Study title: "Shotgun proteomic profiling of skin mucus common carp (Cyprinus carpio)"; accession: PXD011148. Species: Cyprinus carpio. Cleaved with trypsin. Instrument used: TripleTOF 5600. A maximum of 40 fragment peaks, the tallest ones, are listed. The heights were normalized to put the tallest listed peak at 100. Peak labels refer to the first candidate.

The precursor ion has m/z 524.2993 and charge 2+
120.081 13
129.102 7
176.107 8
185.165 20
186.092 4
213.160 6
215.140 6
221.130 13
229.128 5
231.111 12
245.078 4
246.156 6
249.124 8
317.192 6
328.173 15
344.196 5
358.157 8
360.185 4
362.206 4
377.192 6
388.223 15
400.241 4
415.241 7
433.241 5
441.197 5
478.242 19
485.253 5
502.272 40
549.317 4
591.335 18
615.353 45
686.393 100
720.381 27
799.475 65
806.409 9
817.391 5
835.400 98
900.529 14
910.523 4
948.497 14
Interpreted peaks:
246.16	y2 +AR
317.19	y3 +A
388.22	y4 +A
502.27	y5 +N
615.35	y6 +I
686.39	y7 +A
799.48	y8 +I
400.24	y8^2
900.53	y9 +T
249.12	b2 +FT
362.21	b3 +I
433.24	b4 +A
229.13	y2-NH3
485.25	y5-NH3
231.11	b2-H2O
344.20	b3-H2O
221.13	a2
215.14	int(TI)
120.08	imm F
Peptide call: FTIAINAAAR
Confidence: confident, 99%
Modified residues: none | Elemental formula: C47H78N14O13 | Matched intensity: 56% | Bond coverage: 8 of 9 | Order not fixed by the main ion series: A9-R10